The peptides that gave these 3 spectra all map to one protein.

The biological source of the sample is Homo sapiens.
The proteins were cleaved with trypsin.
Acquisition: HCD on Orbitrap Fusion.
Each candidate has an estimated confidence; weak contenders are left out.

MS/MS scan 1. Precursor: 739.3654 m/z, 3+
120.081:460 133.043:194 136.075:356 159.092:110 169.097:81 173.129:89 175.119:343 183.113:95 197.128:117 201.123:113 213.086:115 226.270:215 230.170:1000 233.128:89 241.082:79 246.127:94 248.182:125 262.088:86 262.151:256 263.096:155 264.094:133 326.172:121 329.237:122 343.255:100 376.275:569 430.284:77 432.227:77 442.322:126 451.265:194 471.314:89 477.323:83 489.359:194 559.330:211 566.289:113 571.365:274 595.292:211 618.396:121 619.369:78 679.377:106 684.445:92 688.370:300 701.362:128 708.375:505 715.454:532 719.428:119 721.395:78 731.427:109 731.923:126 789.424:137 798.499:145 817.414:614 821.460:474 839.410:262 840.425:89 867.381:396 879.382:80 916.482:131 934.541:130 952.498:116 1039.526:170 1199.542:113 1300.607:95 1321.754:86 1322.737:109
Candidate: [+229.1629]-SLEEEVTC[+57.0215]SIC[+57.0215]LDYLR
Probability: 0.99
Ion assignments: y(1) 175.119, y(3) 451.265, y(4) 566.289, y(5) 679.377, y(6) 839.410, y(7) 952.498, y(8) 1039.526, y(9) 1199.542, y(10) 1300.607, b(2) 430.284, b(3) 559.330, b(4) 688.370, b(5) 817.414, b(6) 916.482, a(5) 789.424, immonium C(cam) 133.043, immonium Y 136.075, cleaved tag 230.170

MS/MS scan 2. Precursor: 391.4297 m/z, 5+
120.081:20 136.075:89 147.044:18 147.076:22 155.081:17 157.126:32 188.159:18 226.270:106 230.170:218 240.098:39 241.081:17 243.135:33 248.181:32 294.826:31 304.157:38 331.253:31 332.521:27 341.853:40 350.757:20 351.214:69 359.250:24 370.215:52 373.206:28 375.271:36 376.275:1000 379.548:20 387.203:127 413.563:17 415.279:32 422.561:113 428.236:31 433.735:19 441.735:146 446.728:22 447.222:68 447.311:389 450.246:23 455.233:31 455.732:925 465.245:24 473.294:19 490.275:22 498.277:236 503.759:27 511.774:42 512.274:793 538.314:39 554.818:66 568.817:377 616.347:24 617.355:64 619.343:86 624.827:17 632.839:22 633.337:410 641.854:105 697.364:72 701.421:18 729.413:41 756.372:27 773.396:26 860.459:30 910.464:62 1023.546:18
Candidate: [+229.1629]-EREEHLLEQLAK[+229.1629]
Probability: 0.99
Ion assignments: y(1) 376.275, y(2) 447.311, b(4) 773.396, b(4)++ 387.203, b(5) 910.464, b(5)++ 455.732, b(5)+++ 304.157, b(6) 1023.546, b(6)++ 512.274, b(6)+++ 341.853, b(7)++ 568.817, b(7)+++ 379.548, b(8)++ 633.337, b(8)+++ 422.561, b(9)++ 697.364, b(9)+++ 465.245, y(1)-NH3 359.250, b(4)-NH3 756.372, b(5)-H2O++ 446.728, b(5)-NH3++ 447.222, b(6)-NH3++ 503.759, b(8)-NH3++ 624.827, internal LE 243.135, cleaved tag 230.170

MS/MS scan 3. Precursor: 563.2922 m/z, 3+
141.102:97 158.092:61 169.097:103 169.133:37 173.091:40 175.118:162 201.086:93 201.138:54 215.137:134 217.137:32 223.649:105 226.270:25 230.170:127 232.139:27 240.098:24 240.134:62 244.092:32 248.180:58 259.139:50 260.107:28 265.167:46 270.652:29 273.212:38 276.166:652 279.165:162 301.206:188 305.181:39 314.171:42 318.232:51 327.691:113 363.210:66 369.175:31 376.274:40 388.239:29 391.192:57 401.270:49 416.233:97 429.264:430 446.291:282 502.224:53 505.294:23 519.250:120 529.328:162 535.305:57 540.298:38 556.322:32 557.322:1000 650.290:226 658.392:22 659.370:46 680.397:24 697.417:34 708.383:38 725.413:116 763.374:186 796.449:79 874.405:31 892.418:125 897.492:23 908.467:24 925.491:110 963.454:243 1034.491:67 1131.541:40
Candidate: [+229.1629]-AQQPAAELMQDTR
Probability: 0.99
Ion assignments: y(1) 175.118, y(2) 276.166, y(3) 391.192, y(4) 519.250, y(5) 650.290, y(6) 763.374, y(7) 892.418, y(8) 963.454, y(9) 1034.491, y(10) 1131.541, b(1) 301.206, b(2) 429.264, b(3) 557.322, b(5) 725.413, b(6) 796.449, b(7) 925.491, y(1)-NH3 158.092, y(2)-NH3 259.139, y(4)-NH3 502.224, y(7)-H2O 874.405, b(3)-NH3 540.298, b(5)-NH3 708.383, b(7)-NH3 908.467, a(1) 273.212, a(2) 401.270, a(3) 529.328, a(5) 697.417, a(7) 897.492, internal PA-CO 141.102, internal PA 169.097, internal AE-CO 173.091, internal AE 201.086, internal PAA 240.134, internal QD 244.092, internal MQ 260.107, internal AEL 314.171, internal PAAE 369.175, cleaved tag 230.170

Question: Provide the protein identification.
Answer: Tripartite motif-containing protein 26 (TRIM26, Q12899).

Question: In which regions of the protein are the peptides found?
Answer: SLEEEVTCSICLDYLR (9-24), EREEHLLEQLAK (201-212), AQQPAAELMQDTR (246-258).

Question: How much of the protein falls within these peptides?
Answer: 41 of 539 amino acid residues (8%).